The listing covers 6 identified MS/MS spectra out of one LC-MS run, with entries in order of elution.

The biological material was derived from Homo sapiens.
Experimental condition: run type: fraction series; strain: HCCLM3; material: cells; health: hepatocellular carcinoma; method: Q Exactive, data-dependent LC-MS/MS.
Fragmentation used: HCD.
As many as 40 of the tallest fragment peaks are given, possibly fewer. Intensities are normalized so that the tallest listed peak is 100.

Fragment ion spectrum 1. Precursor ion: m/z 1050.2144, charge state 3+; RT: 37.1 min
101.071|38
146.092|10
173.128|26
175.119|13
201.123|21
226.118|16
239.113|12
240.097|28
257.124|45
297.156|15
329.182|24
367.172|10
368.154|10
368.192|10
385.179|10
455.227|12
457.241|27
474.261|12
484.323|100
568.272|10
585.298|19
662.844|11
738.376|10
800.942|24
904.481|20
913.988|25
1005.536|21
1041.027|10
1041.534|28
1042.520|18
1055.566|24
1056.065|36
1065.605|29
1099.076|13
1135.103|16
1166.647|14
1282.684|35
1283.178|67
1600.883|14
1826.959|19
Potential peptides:
1. SLQQQPQAASPSVPEPHSLTPVAQADPLVR: probable
Calculated monoisotopic mass: 3147.6313 Da
Taxon: Homo sapiens
Measured neutral mass: 3147.621 Da
Residues whose order the peaks leave open: S1-L2, P6-A9, P11-V13, P14-E15, P16-L19, P21-D26, P27-V29
Fragment matches:
| m/z | ion |
|---|---|
| 101.07 | imm Q |
| 173.13 | a2 |
| 175.12 | y1 |
| 201.12 | b2 |
| 226.12 | internal-QP |
| 257.12 | internal-QQ |
| 297.16 | internal-PQA |
| 329.18 | b3 |
| 368.19 | internal-PQAA |
| 385.18 | internal-QQQ |
| 455.23 | internal-PQAAS |
| 457.24 | b4 |
| 484.32 | y4 |
| 568.27 | b5-NH3 |
| 585.30 | b5 |
| 800.94 | y15++ |
| 913.99 | y17++ |
| 1042.52 | b20++ |
| 1055.57 | y20++ |
| 1056.07 | y20++ isotope |
| 1065.61 | y10 |
| 1099.08 | y21++ |
| 1166.65 | y11 |
| 1282.68 | y25++ |
| 1283.18 | y25++ isotope |
| 1600.88 | y15 |
| 1826.96 | y17 |

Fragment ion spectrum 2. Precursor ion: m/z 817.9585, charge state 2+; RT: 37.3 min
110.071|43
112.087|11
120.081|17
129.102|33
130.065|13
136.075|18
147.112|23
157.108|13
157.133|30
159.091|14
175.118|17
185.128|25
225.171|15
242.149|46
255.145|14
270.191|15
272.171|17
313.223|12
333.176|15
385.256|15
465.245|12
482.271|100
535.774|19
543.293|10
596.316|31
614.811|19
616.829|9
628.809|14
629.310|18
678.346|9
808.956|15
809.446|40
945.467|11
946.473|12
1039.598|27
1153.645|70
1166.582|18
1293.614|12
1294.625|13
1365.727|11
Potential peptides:
1. RLPN[Deamidated]NHIGISFIPR: probable
Calculated monoisotopic mass: 1633.9053 Da
Taxon: Homo sapiens
Measured neutral mass: 1633.902 Da
Residues whose order the peaks leave open: R1-L2, P3-N4, H6-F11
Fragment matches:
| m/z | ion |
|---|---|
| 110.07 | imm H |
| 112.09 | imm R-NH3 |
| 120.08 | imm F |
| 157.11 | y1-H2O |
| 175.12 | y1 |
| 255.15 | y2-NH3 |
| 270.19 | b2 |
| 272.17 | y2 |
| 385.26 | y3 |
| 465.25 | b4-NH3 |
| 482.27 | b4 |
| 543.29 | b10-H2O++ |
| 596.32 | b5 |
| 616.83 | b11-H2O++ |
| 808.96 | parent-H2O++ |
| 809.45 | parent-NH3++ |
| 1039.60 | y9 |
| 1153.65 | y10 |
| 1365.73 | y12 |

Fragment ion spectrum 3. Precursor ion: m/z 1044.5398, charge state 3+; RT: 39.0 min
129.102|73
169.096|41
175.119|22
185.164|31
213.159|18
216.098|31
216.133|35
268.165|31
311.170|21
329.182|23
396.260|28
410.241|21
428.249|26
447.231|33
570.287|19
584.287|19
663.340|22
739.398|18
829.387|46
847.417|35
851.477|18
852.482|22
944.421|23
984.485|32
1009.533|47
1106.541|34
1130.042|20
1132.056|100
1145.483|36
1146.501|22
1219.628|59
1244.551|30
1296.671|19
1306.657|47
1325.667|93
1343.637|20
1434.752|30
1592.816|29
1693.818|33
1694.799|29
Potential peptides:
1. LVNTLNTIPSLGQSPGPVVVSNN[Deamidated]SSAHGSQR: probable
Calculated monoisotopic mass: 3130.6007 Da
Taxon: Homo sapiens
Measured neutral mass: 3130.598 Da
Residues whose order the peaks leave open: L1-V2, N3-T4, L5-I8, P9-S14, P15-V18, S21-N22, S24-A26, G28-Q30
Fragment matches:
| m/z | ion |
|---|---|
| 175.12 | y1 |
| 185.16 | a2 |
| 213.16 | b2 |
| 311.17 | internal-NTL-H2O |
| 329.18 | internal-NTL |
| 410.24 | b4-H2O |
| 428.25 | b4 |
| 447.23 | y4 |
| 570.29 | internal-PSLGQS |
| 584.29 | y5 |
| 739.40 | b7-NH3 |
| 829.39 | y8 |
| 847.42 | y17++ |
| 852.48 | b8-NH3 |
| 944.42 | y9 |
| 1132.06 | y23++ |
| 1145.48 | y11 |
| 1244.55 | y12 |
| 1343.64 | y13 |
| 1693.82 | y17 |

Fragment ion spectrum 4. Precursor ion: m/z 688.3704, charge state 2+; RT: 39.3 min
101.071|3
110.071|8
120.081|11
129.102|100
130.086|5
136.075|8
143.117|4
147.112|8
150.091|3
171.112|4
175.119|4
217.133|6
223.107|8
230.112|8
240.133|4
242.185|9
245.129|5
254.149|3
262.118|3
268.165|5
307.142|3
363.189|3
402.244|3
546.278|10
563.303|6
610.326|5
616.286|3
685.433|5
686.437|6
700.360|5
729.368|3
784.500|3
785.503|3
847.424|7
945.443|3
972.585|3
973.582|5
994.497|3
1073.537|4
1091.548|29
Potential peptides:
1. [Carbamyl]-IKPFFHSLSEK: confident
Calculated monoisotopic mass: 1374.7296 Da
Taxon: Homo sapiens
Measured neutral mass: 1374.726 Da
Residues whose order the peaks leave open: S7-L8, S9-E10
Fragment matches:
| m/z | ion |
|---|---|
| 110.07 | imm H |
| 120.08 | imm F |
| 129.10 | a1 |
| 130.09 | y1-NH3 |
| 147.11 | y1 |
| 217.13 | internal-PF-CO |
| 245.13 | internal-PF |
| 268.17 | b2-NH3 |
| 363.19 | y3 |
| 546.28 | y9++ |
| 563.30 | y5 |
| 610.33 | y10++ |
| 616.29 | internal-PFFHS |
| 700.36 | y6 |
| 729.37 | internal-PFFHSL |
| 847.42 | y7 |
| 994.50 | y8 |
| 1073.54 | y9-H2O |
| 1091.55 | y9 |

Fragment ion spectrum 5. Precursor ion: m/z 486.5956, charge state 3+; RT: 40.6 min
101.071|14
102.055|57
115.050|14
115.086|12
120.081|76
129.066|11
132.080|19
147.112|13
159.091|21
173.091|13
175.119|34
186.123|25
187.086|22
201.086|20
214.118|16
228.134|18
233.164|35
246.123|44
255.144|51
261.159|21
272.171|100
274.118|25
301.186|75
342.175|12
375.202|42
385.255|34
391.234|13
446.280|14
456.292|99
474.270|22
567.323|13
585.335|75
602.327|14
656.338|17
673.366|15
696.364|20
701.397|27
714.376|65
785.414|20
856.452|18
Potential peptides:
1. FLNVQAAEEALPR: confident
Calculated monoisotopic mass: 1456.7674 Da
Taxon: Homo sapiens
Measured neutral mass: 1456.765 Da
Residues whose order the peaks leave open: F1-L2
Fragment matches:
| m/z | ion |
|---|---|
| 101.07 | imm Q |
| 102.06 | imm E |
| 120.08 | imm F |
| 173.09 | internal-AE-CO |
| 175.12 | y1 |
| 186.12 | internal-NV-CO |
| 201.09 | internal-AE |
| 214.12 | internal-NV |
| 228.13 | internal-LN |
| 233.16 | a2 |
| 255.14 | y2-NH3 |
| 261.16 | b2 |
| 272.17 | y2 |
| 342.18 | internal-NVQ |
| 375.20 | b3 |
| 385.26 | y3 |
| 456.29 | y4 |
| 474.27 | b4 |
| 567.32 | y5-H2O |
| 585.34 | y5 |
| 602.33 | b5 |
| 656.34 | b6-NH3 |
| 673.37 | b6 |
| 696.36 | y6-H2O |
| 714.38 | y6 |
| 785.41 | y7 |
| 856.45 | y8 |

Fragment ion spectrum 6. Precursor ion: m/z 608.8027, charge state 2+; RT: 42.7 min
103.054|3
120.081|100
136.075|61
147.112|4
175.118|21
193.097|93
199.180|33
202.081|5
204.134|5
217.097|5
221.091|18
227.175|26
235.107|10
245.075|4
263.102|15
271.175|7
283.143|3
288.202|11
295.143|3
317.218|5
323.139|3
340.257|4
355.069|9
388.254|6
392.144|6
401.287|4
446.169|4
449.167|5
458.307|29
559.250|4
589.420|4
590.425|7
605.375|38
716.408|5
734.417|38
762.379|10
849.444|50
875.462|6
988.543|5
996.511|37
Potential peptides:
1. GYFDEFGIIR: confident
Calculated monoisotopic mass: 1215.5924 Da
Taxon: Homo sapiens
Measured neutral mass: 1215.591 Da
Residues whose order the peaks leave open: G1-Y2
Fragment matches:
| m/z | ion |
|---|---|
| 120.08 | imm F |
| 136.08 | imm Y |
| 175.12 | y1 |
| 193.10 | a2 |
| 199.18 | internal-II-CO |
| 221.09 | b2 |
| 227.18 | internal-II |
| 235.11 | internal-FD-CO |
| 245.08 | internal-DE |
| 263.10 | internal-FD |
| 271.18 | y2-NH3 |
| 288.20 | y2 |
| 392.14 | internal-FDE |
| 401.29 | y3 |
| 449.17 | internal-DEFG |
| 458.31 | y4 |
| 605.38 | y5 |
| 716.41 | y6-H2O |
| 734.42 | y6 |
| 849.44 | y7 |
| 996.51 | y8 |